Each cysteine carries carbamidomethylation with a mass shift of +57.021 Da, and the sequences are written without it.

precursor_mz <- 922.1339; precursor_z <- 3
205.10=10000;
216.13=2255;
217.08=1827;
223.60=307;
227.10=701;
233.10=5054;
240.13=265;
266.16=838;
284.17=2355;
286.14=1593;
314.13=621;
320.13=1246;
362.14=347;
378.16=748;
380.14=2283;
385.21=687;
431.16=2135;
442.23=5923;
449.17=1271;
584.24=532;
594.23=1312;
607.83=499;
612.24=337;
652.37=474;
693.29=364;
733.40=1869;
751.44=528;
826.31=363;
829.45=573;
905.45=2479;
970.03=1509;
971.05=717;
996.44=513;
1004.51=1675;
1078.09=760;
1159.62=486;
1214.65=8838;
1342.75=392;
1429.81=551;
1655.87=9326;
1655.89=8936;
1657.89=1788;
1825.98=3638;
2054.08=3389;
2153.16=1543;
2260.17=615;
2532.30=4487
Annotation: {"284.17": "y2+ +HK", "733.40": "y6+", "905.45": "y8+ +GD", "1004.51": "y9+ +V", "1214.65": "y11+ +PI", "607.83": "y11++", "1342.75": "y12+ +K", "1655.87": "y15+ +PES", "1825.98": "y17+ +GI", "970.03": "y18++ +L", "2054.08": "y19+ +D", "2153.16": "y20+ +V", "2532.30": "y23+ +SEY", "233.10": "b2+ +TM", "320.13": "b3+ +S", "449.17": "b4+ +E", "612.24": "b5+ +Y", "996.44": "b9+", "266.16": "y2-H2O+", "431.16": "b4-H2O+", "693.29": "b6-H2O+", "205.10": "a2+", "216.13": "int SK", "217.08": "int SE", "227.10": "int PE", "286.14": "int DLG", "314.13": "int PES", "362.14": "int SEY-H2O", "378.16": "int YVD", "380.14": "int SEY", "385.21": "int VDLG", "442.23": "int PESK", "652.37": "int PESKPI"}
Matches:
* TMSEYVDLGIPESKPIVGDSAYKHK, probability 99%
Elemental formula: C123H194N30O40S
Theoretical neutral mass: 2763.3789 Da
Mass error: +0.3 ppm
Bonds covered: 15 of 24
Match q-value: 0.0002
Source protein: (R)-citramalate synthase (cimA, A0A060HCK4)
Position in protein: 288-312
Taxon: Nitrososphaera viennensis

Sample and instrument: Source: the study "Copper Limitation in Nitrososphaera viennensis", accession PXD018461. organism=Nitrososphaera viennensis EN76. Sample details: strain: EN76; material: cells; treatment: copper limitation (TETA chelator); time: 13 days; extract: TRIzol protein extract. The enzyme used for digestion was trypsin. Instrument for these spectra: Q Exactive Plus. Where isotope peaks gave a fragment's charge, it was converted to its singly charged m/z.